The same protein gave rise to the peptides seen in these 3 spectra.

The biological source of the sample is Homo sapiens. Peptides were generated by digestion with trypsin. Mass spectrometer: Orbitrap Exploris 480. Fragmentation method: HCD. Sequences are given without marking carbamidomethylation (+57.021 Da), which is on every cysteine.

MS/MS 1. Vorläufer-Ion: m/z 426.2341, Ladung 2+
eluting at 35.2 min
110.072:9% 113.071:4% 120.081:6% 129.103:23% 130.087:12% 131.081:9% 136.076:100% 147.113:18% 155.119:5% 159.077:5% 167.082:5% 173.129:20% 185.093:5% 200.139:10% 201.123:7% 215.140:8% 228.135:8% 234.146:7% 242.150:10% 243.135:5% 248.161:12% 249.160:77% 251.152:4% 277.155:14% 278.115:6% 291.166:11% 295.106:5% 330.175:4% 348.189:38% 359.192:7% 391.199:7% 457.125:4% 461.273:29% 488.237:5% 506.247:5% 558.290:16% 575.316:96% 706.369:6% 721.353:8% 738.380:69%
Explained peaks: y1 +K at 147.113, y2 +S at 234.146, y3 +G at 291.166, y4 +G at 348.189, y5 +L at 461.273, y6 +N at 575.316, y7 +Y at 738.380, b2 +LY at 277.155, b3 +N at 391.199, y1-H2O at 129.103, y1-NH3 at 130.087, y4-H2O at 330.175, y6-NH3 at 558.290, y7-NH3 at 721.353, a2 at 249.160, int(NL-CO) at 200.139, int(NL) at 228.135, int(YN) at 278.115, Y immonium at 136.076
Suggested sequence: LYNLGGSK
Chance of being right: 99%
Runners-up: n/a

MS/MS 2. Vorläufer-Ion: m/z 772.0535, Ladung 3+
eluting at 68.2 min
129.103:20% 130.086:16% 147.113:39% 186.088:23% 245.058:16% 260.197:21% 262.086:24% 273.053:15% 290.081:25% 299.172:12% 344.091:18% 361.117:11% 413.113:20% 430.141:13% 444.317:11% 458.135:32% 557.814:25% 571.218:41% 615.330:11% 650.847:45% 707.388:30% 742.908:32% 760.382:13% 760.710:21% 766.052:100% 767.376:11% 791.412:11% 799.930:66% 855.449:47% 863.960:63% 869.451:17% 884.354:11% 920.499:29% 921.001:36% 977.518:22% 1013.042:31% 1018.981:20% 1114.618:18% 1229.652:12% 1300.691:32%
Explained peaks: y1 +K at 147.113, y2 +L at 260.197, y4 +LA at 444.317, y10 at 1114.618, y10²⁺ at 557.814, y11 +D at 1229.652, y11²⁺ at 615.330, y12 +A at 1300.691, y12²⁺ at 650.847, y13²⁺ +I at 707.388, y14²⁺ +A at 742.908, y15²⁺ +N at 799.930, y16²⁺ +Q at 863.960, y17²⁺ +L at 920.499, y18²⁺ +N at 977.518, y19²⁺ +A at 1013.042, b2 +Q(+0.98)C at 290.081, b3 +A at 361.117, y1-H2O at 129.103, y1-NH3 at 130.086, y15-NH3²⁺ at 791.412, y16-NH3²⁺ at 855.449, b2-NH3 at 273.053, b3-NH3 at 344.091, b4-NH3 at 458.135, b5-NH3 at 571.218, b8-NH3 at 884.354, b19-H2O²⁺ at 1018.981, a2 at 262.086, precursor-H2O³⁺ at 766.052, int(AN) at 186.088, int(ANL) at 299.172, y17²⁺ isotope at 921.001
Suggested sequence: Q(+0.98)CANLQNAIADAEQRGELALK
Chance of being right: 98%
Runners-up: n/a

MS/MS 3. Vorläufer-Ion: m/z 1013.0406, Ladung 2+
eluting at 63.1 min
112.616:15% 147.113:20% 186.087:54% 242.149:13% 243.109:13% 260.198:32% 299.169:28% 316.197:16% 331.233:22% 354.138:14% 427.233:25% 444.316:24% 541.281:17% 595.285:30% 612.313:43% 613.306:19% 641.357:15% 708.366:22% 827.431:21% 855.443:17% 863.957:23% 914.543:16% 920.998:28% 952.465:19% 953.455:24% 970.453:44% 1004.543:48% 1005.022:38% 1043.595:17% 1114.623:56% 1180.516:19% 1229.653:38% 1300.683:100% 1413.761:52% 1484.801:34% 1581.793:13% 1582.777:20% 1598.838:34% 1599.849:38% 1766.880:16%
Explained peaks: y1 +K at 147.113, y2 +L at 260.198, y3 +A at 331.233, y4 +L at 444.316, y8 at 914.543, y9 +E at 1043.595, y10 +A at 1114.623, y11 +D at 1229.653, y12 +A at 1300.683, y13 +I at 1413.761, y14 +A at 1484.801, y15 +N at 1598.838, y16²⁺ +Q at 863.957, b2 +AN at 186.087, b3 +L at 299.169, b4 +Q at 427.233, b5 +N at 541.281, b6 +A at 612.313, b15 at 1581.793, y16-NH3²⁺ at 855.443, b6-NH3 at 595.285, b7-NH3 at 708.366, precursor-NH3²⁺ at 1004.543, int(LQ) at 242.149, int(QN) at 243.109, y15 isotope at 1599.849
Suggested sequence: ANLQNAIADAEQRGELALK
Chance of being right: 99%
Runners-up: n/a

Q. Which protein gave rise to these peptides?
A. Keratin, type II cytoskeletal 5 (KRT5, P13647).

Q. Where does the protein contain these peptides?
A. LYNLGGSK (65-72), QCANLQNAIADAEQRGELALK (406-426), ANLQNAIADAEQRGELALK (408-426).

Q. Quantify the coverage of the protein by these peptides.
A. That is 29 of 590 residues, so 5%.